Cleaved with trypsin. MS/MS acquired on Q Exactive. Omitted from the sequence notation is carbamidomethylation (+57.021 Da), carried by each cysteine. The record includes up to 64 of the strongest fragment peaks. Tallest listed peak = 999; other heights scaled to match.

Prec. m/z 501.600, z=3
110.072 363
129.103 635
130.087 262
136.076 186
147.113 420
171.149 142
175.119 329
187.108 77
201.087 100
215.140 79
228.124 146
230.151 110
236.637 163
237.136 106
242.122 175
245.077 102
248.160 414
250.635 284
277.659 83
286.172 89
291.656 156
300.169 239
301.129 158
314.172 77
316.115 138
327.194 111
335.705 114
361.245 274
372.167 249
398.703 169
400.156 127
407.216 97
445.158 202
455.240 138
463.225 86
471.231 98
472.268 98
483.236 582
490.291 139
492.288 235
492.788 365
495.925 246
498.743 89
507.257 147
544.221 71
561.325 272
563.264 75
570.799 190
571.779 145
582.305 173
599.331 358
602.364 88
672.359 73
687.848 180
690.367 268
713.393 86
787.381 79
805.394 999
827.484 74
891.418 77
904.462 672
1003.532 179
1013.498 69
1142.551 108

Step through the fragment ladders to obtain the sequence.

For the precursor at m/z 501.600 in charge state 3+, the neutral mass is 1501.778 Da.

Stepping through the y ions from the C-terminus, beginning from water plus a proton (19.018):
y1 147.113: +128.095 = K
y2 248.160: +101.047 = T
y3 361.245: +113.085 = L/I
y4 490.291: +129.046 = E
y5 561.325: +71.034 = A
y6 690.367: +129.042 = E
y7 805.394: +115.027 = D
y8 904.462: +99.068 = V
y9 1003.532: +99.070 = V
From the final y ion to the whole peptide (MH+): 499.25 = an open gap

b ions in order from the N-terminus, measured from a proton (1.007):
b ion 599.331: +598.324 = an open gap
b ion 1013.498: +414.167 = an open gap
b ion 1142.551: +129.053 = E
Mass difference, last b ion to MH+ minus H2O: 342.22 = an open gap

These singly charged ions give only part of the sequence: (499.25 Da)VVDEAELTK. L is written for L/I.

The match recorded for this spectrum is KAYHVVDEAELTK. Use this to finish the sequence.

The gap of 499.25 is KAYH, calculated 499.254.
Peptide mass: 1501.778 Da (calculated).

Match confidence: 0.99
Assigned peaks: imm(H) (110.07), y1-18 (129.10), y1-17 (130.09), imm(Y) (136.08), y1 (147.11), int EA (201.09), int LT (215.14), y2-18 (230.15), y4-17^2+ (237.14), b4-17^2+ (242.12), int DE (245.08), y2 (248.16), b4^2+ (250.64), b5-17^2+ (291.66), b5^2+ (300.17), int YH (301.13), int VVD (314.17), int DEA (316.12), y3 (361.25), int AYH (372.17), b7-17^2+ (398.70), b7^2+ (407.22), int DEAE (445.16), b8-17^2+ (463.23), int AYHV (471.23), b4-17 (483.24), y4 (490.29), prec-17^3+ (495.93), b9-17^2+ (498.74), b9^2+ (507.26), y5 (561.33), b10-17^2+ (563.26), y10^2+ (570.80), b10^2+ (571.78), b5-17 (582.31), b5 (599.33), y6-18 (672.36), y12^2+ (687.85), y6 (690.37), y7-18 (787.38), y7 (805.39), y8 (904.46), y9 (1003.53), b9 (1013.50), b10 (1142.55)